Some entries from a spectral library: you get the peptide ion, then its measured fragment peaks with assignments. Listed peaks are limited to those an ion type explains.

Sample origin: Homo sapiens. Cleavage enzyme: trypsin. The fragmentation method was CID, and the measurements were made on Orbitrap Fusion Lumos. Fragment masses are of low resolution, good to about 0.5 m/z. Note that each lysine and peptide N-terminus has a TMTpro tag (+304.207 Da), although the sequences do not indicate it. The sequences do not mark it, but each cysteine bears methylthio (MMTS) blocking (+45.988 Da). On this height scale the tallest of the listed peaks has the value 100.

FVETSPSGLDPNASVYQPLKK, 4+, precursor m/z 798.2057
451.3 (rel. 17) "y1";
547.5 (rel. 56) "y4(2+)";
551.4 (rel. 4) "b2";
618.5 (rel. 46) "y11(3+)";
656.9 (rel. 18) "y12(3+)";
660.6 (rel. 10) "b10-18(2+)";
693.0 (rel. 66) "y6(2+)";
742.8 (rel. 20) "y15(3+) or y7(2+)";
774.9 (rel. 48) "b12(2+) or y16(3+)";
781.4 (rel. 14) "b4";
786.1 (rel. 27) "y8(2+)";
810.7 (rel. 21) "b13(2+)";
850.5 (rel. 4) "b5-18";
854.4 (rel. 8) "b14(2+)";
868.4 (rel. 50) "b5";
869.4 (rel. 10) "b5 iso1";
894.7 (rel. 33) "b15-18(2+)";
927.2 (rel. 100) "y11(2+)";
984.8 (rel. 30) "y12(2+) or b16(2+)";
1109.6 (rel. 7) "b8";
1162.0 (rel. 13) "y16(2+)";
1222.6 (rel. 10) "b9";
1223.7 (rel. 6) "b9 iso1";
1337.7 (rel. 28) "b10";
1338.6 (rel. 12) "b10 iso1"
Chance of being right: 0.99

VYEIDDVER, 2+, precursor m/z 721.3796
287.1 (rel. 3) "y2-17";
304.1 (rel. 2) "y2";
376.3 (rel. 9) "a1";
386.2 (rel. 3) "y3-17";
403.2 (rel. 62) "y3";
501.2 (rel. 3) "y4-17";
518.2 (rel. 73) "y4";
519.2 (rel. 5) "y4 iso1";
567.3 (rel. 9) "b2";
633.3 (rel. 4) "y5";
668.4 (rel. 4) "a3";
696.4 (rel. 34) "b3";
697.3 (rel. 3) "b3 iso1";
712.4 (rel. 14) "precursor-18(2+)";
746.3 (rel. 19) "y6";
747.2 (rel. 2) "y6 iso1";
809.5 (rel. 12) "b4";
875.4 (rel. 10) "y7";
924.5 (rel. 79) "b5";
925.4 (rel. 6) "b5 iso1";
1038.5 (rel. 60) "y8";
1039.5 (rel. 100) "b6";
1040.5 (rel. 12) "b6 iso1";
1138.6 (rel. 14) "b7";
1139.6 (rel. 1) "b7 iso1";
1267.6 (rel. 29) "b8";
1268.6 (rel. 7) "b8 iso1"
Chance of being right: 0.99

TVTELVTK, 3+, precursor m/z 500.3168
326.4 (rel. 4) "y3(2+)";
424.9 (rel. 20) "b5(2+)";
451.3 (rel. 25) "y1";
452.4 (rel. 6) "y1 iso1";
474.5 (rel. 100) "b6(2+)";
494.6 (rel. 47) "precursor-18(3+)";
525.0 (rel. 48) "b7(2+)";
552.3 (rel. 48) "y2";
553.3 (rel. 17) "y2 iso1";
651.4 (rel. 4) "y3";
652.4 (rel. 2) "y3 iso1";
735.4 (rel. 4) "b4";
736.4 (rel. 2) "b4 iso1";
848.5 (rel. 5) "b5";
849.4 (rel. 3) "b5 iso1"
Chance of being right: 0.95

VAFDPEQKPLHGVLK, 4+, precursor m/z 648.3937
429.4 (rel. 4) "y5(2+)";
451.3 (rel. 4) "y1";
534.5 (rel. 8) "y7(2+)";
564.4 (rel. 7) "y2";
565.4 (rel. 1) "y2 iso1";
619.0 (rel. 100) "y11(3+)";
663.5 (rel. 2) "y3";
720.5 (rel. 8) "y4";
721.5 (rel. 3) "y4 iso1";
737.4 (rel. 34) "b4";
738.4 (rel. 13) "b4 iso1";
762.6 (rel. 12) "b8(2+)";
811.0 (rel. 11) "b9(2+)";
867.6 (rel. 5) "b10(2+)";
1067.6 (rel. 2) "y7"
Chance of being right: 0.99